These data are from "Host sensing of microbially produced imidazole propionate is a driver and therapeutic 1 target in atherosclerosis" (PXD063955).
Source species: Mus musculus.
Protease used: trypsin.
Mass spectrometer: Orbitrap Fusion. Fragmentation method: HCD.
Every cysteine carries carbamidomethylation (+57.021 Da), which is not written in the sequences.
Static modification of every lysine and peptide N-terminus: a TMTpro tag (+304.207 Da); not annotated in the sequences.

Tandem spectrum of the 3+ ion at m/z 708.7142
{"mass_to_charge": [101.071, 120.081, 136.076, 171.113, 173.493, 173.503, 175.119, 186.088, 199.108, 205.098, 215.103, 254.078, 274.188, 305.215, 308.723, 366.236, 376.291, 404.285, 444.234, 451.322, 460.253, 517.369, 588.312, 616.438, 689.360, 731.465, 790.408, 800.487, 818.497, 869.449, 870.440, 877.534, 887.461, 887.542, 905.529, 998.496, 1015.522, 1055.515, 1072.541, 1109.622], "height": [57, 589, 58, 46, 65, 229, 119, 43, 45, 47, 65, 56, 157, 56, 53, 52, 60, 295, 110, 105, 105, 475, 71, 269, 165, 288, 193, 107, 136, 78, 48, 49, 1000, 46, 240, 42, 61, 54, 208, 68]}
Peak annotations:
887.461,y8
120.081,imm F
517.369,b2
404.285,b1
731.465,b4
616.438,b3
905.529,b6
1072.541,y10
790.408,y7
689.360,y6
274.188,y2
818.497,b5
175.119,y1
444.234,y8^2+
800.487,b5-H2O
460.253,y4
869.449,y8-H2O
588.312,y5
1109.622,b8
215.103,VD internal
1015.522,y9
376.291,a1
101.071,imm Q
305.215,tag ion
1055.515,y10-NH3
877.534,a6
870.440,y8-NH3
205.098,FG internal
171.113,PT-CO internal
199.108,PT internal
186.088,GQ internal
998.496,y9-NH3
Proposed peptide: VLVDSSFGQPTTQGEVR
Probability correct: 0.99
Molecular formula: C86[13C]7H151N23[15N]2O31; Calculated mass: 2123.1183 Da; Precursor mass error: +1.1 ppm; Matched intensity: 89%; Bonds covered: 15 of 16; Source protein: Cleavage and polyadenylation specificity factor subunit 1 (Cpsf1, Q9EPU4); Protein positions: 815-831; Species: Mus musculus